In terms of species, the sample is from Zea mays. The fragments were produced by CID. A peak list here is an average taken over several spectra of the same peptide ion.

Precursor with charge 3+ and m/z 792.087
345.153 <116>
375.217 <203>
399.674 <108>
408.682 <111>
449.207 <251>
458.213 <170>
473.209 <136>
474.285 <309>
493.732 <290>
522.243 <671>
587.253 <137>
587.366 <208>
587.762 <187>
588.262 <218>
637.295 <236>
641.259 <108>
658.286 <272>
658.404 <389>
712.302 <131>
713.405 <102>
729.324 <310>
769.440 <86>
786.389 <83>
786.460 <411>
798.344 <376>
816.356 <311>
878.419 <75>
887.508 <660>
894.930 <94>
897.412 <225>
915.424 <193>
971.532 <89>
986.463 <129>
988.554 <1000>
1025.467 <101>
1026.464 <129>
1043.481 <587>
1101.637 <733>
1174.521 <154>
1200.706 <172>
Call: C(+57.02)ALQNAASVAGMVLTTQAIVVEK [high, 99%]
Modifications: carbamidomethylation on C1
Molecular formula: C101H176N28O33S2
Calculated mass: 2373.2396 Da
Cleavages seen: 18 of 22
Assignments: 345.153 b3+ | 375.217 y3+ | 473.209 b4+ | 474.285 y4+ | 587.253 b5+ | 587.366 y5+ | 641.259 b6-NH3+ | 658.286 b6+ | 658.404 y6+ | 712.302 b7-NH3+ | 729.324 b7+ | 769.440 y7-NH3+ | 786.460 y7+ | 798.344 b8-H2O+ | 816.356 b8+ | 887.508 y8+ | 897.412 b9-H2O+ | 915.424 b9+ | 971.532 y9-NH3+ | 986.463 b10+ | 988.554 y9+ | 1025.467 b11-H2O+ | 1026.464 b11-NH3+ | 1043.481 b11+ | 1101.637 y10+ | 1174.521 b12+ | 1200.706 y11+